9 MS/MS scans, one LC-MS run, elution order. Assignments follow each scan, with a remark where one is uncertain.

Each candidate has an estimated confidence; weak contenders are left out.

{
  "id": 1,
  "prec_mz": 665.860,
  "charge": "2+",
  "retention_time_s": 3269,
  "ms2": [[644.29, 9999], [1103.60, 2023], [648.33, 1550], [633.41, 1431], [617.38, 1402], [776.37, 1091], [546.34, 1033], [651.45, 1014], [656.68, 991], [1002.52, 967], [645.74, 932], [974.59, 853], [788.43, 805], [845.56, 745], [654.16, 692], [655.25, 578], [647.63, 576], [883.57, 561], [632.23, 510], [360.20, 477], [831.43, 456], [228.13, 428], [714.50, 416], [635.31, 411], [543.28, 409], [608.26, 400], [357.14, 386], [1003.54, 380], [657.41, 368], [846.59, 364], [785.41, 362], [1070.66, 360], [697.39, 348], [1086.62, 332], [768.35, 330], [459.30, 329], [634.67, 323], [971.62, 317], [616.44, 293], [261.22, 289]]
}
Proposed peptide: VQEWK[Carbamyl]ASVVNK
Chance of being right: 90%
Calculated monoisotopic mass: 1329.7041 Da
What each peak is: [(228.13, "b2"), (261.22, "y2"), (357.14, "b3"), (360.20, "y3"), (459.30, "y4"), (543.28, "b4"), (546.34, "y5"), (616.44, "y10++"), (617.38, "y6"), (656.68, "precursor-H2O++"), (697.39, "b5-NH3"), (714.50, "b5"), (768.35, "b6-NH3"), (785.41, "b6"), (788.43, "y7"), (971.62, "b8"), (974.59, "y8"), (1070.66, "b9"), (1086.62, "y9-NH3"), (1103.60, "y9")]

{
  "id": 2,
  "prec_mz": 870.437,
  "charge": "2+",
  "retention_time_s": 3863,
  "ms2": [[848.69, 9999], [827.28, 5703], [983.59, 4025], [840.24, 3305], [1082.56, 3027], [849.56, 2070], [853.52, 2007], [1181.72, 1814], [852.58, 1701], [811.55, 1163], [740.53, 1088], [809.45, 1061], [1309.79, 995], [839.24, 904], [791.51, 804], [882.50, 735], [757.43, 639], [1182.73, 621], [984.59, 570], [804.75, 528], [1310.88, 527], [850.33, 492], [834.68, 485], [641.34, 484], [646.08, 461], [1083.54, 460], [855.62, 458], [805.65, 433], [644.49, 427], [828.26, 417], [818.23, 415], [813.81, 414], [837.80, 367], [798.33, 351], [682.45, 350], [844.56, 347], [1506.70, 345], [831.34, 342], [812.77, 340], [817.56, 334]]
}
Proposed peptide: MAGK[Carbamyl]QVVTAEDYAVSK
Chance of being right: 60%
Other possibilities: [Carbamyl]-MAGKQVVTAEDYAVSK (confidence 20%)
The site of the modification is ambiguous.
What each peak is, taking the likeliest candidate: [(641.34, "b6-NH3"), (682.45, "y6"), (740.53, "b7-NH3"), (757.43, "b7"), (811.55, "y7"), (882.50, "y8"), (983.59, "y9"), (984.59, "y9 iso1"), (1082.56, "y10"), (1083.54, "y10 iso1"), (1181.72, "y11"), (1182.73, "y11 iso1"), (1309.79, "y12"), (1310.88, "y12 iso1"), (1506.70, "b14")]

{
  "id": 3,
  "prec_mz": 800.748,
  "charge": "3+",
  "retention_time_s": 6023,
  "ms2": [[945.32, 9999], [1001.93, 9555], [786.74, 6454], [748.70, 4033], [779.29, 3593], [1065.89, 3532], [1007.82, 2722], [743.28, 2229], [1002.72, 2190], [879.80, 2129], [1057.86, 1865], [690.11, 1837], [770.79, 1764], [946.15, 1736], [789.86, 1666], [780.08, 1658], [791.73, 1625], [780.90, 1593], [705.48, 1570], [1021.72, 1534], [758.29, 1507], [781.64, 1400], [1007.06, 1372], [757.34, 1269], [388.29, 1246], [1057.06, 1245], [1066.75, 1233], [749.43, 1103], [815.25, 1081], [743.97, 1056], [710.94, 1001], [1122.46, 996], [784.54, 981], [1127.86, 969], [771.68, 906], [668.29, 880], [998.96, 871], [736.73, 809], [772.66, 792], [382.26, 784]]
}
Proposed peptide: [Carbamyl]-NLQIMEDEQLIQRSRDLGAK
Chance of being right: 30%
What each peak is: [(388.29, "y4"), (668.29, "y17+++"), (710.94, "y18+++"), (748.70, "y19+++"), (757.34, "y13++"), (815.25, "y14++"), (879.80, "y15++"), (945.32, "y16++"), (1001.93, "y17++"), (1007.06, "b16++"), (1065.89, "y18++"), (1122.46, "y19++"), (1127.86, "b19++")]

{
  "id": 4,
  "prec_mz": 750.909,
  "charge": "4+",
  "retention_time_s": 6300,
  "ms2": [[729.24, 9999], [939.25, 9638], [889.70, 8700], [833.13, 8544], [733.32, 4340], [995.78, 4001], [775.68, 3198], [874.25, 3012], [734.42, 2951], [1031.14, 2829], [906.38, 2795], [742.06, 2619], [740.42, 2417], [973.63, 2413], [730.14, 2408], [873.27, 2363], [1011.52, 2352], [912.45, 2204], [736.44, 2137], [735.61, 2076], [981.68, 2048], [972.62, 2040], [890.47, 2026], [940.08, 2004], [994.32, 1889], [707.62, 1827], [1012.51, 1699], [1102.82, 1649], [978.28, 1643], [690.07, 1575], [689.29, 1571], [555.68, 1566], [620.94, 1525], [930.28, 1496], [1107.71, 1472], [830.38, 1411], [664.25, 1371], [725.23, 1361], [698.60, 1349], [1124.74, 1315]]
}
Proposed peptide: [Carbamyl]-KLVEANVDVIVIDTAHGHSQGVLNTVTK
Chance of being right: 50%
Other possibilities: K[Carbamyl]LVEANVDVIVIDTAHGHSQGVLNTVTK (confidence 30%)
The site of the modification is ambiguous.
What each peak is, taking the likeliest candidate: [(664.25, "y19+++"), (725.23, "y14++"), (775.68, "y15++"), (830.38, "y24+++"), (833.13, "y16++"), (889.70, "y17++"), (906.38, "y26+++"), (912.45, "b8"), (939.25, "y18++"), (978.28, "b18++"), (995.78, "y19++"), (1011.52, "b9"), (1012.51, "b9 iso1"), (1102.82, "y21++"), (1124.74, "b10")]

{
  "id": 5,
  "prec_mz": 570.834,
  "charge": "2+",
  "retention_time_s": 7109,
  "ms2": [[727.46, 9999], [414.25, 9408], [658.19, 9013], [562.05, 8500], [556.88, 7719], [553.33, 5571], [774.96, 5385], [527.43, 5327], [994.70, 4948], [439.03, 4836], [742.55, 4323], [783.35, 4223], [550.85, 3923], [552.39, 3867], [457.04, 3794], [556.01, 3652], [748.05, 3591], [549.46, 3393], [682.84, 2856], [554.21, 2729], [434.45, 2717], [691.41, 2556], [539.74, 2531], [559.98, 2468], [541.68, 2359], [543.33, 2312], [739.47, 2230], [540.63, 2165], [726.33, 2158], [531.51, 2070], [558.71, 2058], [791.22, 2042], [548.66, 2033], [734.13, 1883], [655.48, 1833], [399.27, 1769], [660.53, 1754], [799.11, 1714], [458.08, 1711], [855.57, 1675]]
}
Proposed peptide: [Carbamyl]-ELLSQLPAVK
Chance of being right: 75%
What each peak is: [(399.27, "b3"), (414.25, "y4"), (527.43, "y5"), (562.05, "precursor-H2O++"), (655.48, "y6"), (727.46, "b6"), (742.55, "y7"), (855.57, "y8"), (994.70, "b9")]

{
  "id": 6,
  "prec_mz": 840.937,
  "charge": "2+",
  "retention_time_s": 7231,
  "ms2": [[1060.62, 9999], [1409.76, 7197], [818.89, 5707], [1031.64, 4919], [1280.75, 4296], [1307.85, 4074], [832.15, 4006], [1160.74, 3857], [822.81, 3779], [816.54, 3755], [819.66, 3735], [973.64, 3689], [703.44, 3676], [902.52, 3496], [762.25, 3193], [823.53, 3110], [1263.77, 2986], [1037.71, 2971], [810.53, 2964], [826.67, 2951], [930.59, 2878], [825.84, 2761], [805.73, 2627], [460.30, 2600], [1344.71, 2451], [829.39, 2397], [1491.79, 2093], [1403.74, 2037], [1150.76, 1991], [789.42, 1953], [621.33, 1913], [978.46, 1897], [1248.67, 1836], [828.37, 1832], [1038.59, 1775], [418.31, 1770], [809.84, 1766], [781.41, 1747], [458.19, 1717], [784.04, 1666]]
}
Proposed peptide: [Carbamidomethyl]-TLEGYSADDLVTVLK
Chance of being right: 45%
Other possibilities: MLEFETNIDGLASIK (confidence 5%)
The fragments do not clearly separate these candidates.
What each peak is, taking the likeliest candidate: [(458.19, "b4"), (460.30, "y4"), (621.33, "b5"), (762.25, "y14++"), (832.15, "precursor-H2O++"), (902.52, "y8"), (973.64, "y9"), (1060.62, "y10"), (1263.77, "y12-NH3"), (1280.75, "y12"), (1403.74, "b13-H2O"), (1409.76, "y13")]

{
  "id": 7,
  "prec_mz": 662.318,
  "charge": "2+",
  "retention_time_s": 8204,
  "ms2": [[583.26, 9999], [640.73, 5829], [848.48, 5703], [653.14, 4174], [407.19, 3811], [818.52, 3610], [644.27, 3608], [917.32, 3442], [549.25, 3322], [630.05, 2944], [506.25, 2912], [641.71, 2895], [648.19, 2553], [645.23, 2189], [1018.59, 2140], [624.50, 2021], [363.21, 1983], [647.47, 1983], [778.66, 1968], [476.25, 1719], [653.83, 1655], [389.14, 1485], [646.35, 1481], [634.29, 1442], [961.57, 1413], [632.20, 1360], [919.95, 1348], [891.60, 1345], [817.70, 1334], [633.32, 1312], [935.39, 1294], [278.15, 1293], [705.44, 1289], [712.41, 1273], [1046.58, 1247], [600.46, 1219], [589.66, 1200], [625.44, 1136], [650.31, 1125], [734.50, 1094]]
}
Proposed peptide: [Carbamyl]-DFGLNDIVEMK
Chance of being right: 90%
Calculated monoisotopic mass: 1322.6177 Da
What each peak is: [(278.15, "a2 or y2"), (363.21, "b3"), (407.19, "y3"), (476.25, "b4"), (506.25, "y4"), (583.26, "y10++"), (653.14, "precursor-H2O++"), (705.44, "b6"), (734.50, "y6"), (818.52, "b7"), (848.48, "y7"), (961.57, "y8"), (1018.59, "y9"), (1046.58, "b9")]

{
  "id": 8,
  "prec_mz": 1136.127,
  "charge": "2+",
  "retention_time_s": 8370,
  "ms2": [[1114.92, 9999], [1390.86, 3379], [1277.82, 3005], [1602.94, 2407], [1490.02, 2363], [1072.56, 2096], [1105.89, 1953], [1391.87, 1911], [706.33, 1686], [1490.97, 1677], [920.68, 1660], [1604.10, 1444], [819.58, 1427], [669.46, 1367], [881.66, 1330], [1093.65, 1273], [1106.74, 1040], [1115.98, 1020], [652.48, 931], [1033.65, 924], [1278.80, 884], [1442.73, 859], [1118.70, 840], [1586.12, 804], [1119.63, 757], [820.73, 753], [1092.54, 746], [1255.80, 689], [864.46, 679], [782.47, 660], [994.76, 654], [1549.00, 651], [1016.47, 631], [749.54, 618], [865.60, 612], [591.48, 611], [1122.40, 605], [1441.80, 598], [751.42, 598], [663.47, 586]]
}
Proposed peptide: VIDNNIIVLEDLTLDTAK[Carbamyl]TK
Chance of being right: 40%
What each peak is: [(591.48, "y5"), (652.48, "b6-NH3"), (669.46, "b6"), (706.33, "y6"), (782.47, "b7"), (819.58, "y7"), (820.73, "y7 iso1"), (864.46, "b8-NH3"), (881.66, "b8"), (920.68, "y8"), (994.76, "b9"), (1033.65, "y9"), (1277.82, "y11"), (1278.80, "y11 iso1"), (1390.86, "y12"), (1391.87, "y12 iso1"), (1490.02, "y13"), (1490.97, "y13 iso1"), (1549.00, "b14-NH3"), (1602.94, "y14"), (1604.10, "y14 iso1")]

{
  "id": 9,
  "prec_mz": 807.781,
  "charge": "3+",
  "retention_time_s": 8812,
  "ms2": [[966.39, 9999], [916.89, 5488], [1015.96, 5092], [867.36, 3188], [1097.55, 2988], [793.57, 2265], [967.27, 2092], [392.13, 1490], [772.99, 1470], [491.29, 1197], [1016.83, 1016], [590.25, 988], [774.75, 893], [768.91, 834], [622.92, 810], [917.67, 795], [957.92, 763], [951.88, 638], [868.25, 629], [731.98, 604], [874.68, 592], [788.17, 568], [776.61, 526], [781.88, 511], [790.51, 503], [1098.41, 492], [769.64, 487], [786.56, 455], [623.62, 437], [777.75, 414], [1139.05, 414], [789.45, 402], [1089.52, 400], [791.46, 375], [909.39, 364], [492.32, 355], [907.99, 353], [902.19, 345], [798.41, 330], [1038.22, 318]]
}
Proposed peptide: [Carbamyl]-GQYVVVNASTDVRDFVRLIVK
Chance of being right: 40%
What each peak is: [(392.13, "b3"), (491.29, "b4"), (492.32, "b4 iso1"), (590.25, "b5"), (622.92, "y10++"), (867.36, "y15++"), (916.89, "y16++"), (966.39, "y17++"), (1015.96, "y18++"), (1097.55, "y19++")]

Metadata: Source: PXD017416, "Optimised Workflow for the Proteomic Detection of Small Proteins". Sample organism: Bacillus subtilis subsp. subtilis str. 168. Experimental condition: strain: 168 trp+; material: cells; extract: Lys-C digest; method: LTQ Orbitrap Elite, CID. The fragmentation method was CID. The fragment scans are low resolution (about ±0.5 m/z).